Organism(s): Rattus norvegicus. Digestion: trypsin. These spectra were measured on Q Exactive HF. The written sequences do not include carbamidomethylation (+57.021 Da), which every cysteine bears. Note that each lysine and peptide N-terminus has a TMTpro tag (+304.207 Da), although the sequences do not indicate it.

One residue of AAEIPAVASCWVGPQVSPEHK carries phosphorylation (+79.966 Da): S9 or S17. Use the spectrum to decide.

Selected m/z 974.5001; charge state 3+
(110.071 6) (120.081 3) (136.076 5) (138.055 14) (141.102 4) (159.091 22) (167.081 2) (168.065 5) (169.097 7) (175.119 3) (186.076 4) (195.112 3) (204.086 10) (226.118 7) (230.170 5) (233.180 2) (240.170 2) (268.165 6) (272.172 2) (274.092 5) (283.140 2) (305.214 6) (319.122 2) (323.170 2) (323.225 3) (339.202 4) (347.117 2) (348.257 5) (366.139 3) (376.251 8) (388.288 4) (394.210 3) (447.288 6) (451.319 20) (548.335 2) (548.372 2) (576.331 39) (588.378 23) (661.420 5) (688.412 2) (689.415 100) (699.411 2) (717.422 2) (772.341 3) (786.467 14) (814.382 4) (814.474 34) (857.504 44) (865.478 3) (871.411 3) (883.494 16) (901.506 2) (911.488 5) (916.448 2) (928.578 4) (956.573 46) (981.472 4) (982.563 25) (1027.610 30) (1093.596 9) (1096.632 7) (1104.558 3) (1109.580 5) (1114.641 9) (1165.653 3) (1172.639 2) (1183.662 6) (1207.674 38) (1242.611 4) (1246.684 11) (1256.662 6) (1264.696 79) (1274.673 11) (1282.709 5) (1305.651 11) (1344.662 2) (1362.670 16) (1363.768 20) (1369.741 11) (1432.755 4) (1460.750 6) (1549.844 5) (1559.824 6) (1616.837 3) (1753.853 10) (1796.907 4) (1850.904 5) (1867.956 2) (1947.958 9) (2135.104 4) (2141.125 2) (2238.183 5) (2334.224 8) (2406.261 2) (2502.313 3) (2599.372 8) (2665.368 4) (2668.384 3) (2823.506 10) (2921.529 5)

Assigned site S17: AAEIPAVASCWVGPQVS(ph)PEHK. On the basis of b10 at 1274.673, y8 at 1305.651 and y9 at 1362.670, the site that fits is S17, not S9.

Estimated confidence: 0.99
Assignments: {"110.071": "immonium H", "141.102": "internal PA-CO", "159.091": "immonium W", "169.097": "internal PA", "226.118": "internal PQ", "268.165": "internal PAV", "283.140": "internal GPQ", "305.214": "whole tag", "319.122": "internal CW-CO", "339.202": "internal PAVA", "347.117": "internal CW", "348.257": "a1", "376.251": "b1", "447.288": "b2", "451.319": "y1", "548.335": "a3", "576.331": "b3", "588.378": "y2", "661.420": "a4", "689.415": "b4", "699.411": "y3-H2O", "717.422": "y3", "786.467": "b5", "814.474": "y4", "857.504": "b6", "883.494": "y5-H3PO4", "928.578": "a7", "956.573": "b7", "981.472": "y5", "982.563": "y6-H3PO4", "1027.610": "b8", "1096.632": "b9-H2O", "1114.641": "b9", "1207.674": "y8-H3PO4", "1246.684": "a10", "1256.662": "b10-H2O", "1264.696": "y9-H3PO4", "1274.673": "b10", "1305.651": "y8", "1344.662": "y9-H2O", "1362.670": "y9", "1363.768": "y10-H3PO4", "1432.755": "a11", "1460.750": "b11", "1549.844": "y11-H3PO4", "1559.824": "b12", "1616.837": "b13", "1796.907": "y13-H3PO4", "1867.956": "y14-H3PO4", "2135.104": "y17-H3PO4"}